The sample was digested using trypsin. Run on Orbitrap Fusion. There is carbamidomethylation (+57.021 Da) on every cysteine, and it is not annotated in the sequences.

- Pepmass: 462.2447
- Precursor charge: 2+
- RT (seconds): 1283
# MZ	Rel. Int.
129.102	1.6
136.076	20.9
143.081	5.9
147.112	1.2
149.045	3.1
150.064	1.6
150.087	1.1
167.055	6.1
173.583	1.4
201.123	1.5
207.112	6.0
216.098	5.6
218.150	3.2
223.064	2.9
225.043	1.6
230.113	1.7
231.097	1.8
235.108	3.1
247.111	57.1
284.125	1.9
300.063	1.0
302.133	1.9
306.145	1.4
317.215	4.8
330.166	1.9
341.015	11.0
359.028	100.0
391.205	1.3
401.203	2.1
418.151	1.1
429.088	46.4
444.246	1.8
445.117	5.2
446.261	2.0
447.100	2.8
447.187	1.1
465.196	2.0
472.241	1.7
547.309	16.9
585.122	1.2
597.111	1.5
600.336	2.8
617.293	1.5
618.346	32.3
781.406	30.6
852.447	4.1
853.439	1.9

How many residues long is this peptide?
The peptide has 9 residues.

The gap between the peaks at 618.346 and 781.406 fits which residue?
Measured gap 163.060 versus residue mass 163.063: a match to tyrosine (Y).

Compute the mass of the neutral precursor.
The neutral mass is 922.475 Da, from (m/z − 1.00728) × 2.

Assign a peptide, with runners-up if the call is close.
AAYATEVAK
Match confidence: very high

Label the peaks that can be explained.
y1 at 147.112 | y2 at 218.150 | y3 at 317.215 | y4 at 446.261 | y5 at 547.309 | y6 at 618.346 | y7 at 781.406 | y7(2+) at 391.205 | y8 at 852.447 | b2 at 143.081 | b3 at 306.145 | y1-H2O at 129.102 | y2-NH3 at 201.123 | y6-H2O at 600.336 | ATE-H2O internal at 284.125 | ATE internal at 302.133 | TEV internal at 330.166 | ATEV internal at 401.203 | YATE internal at 465.196 | imm(Y) at 136.076

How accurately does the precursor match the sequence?
The m/z should be 462.2453 in theory, so the error is -1.2 ppm.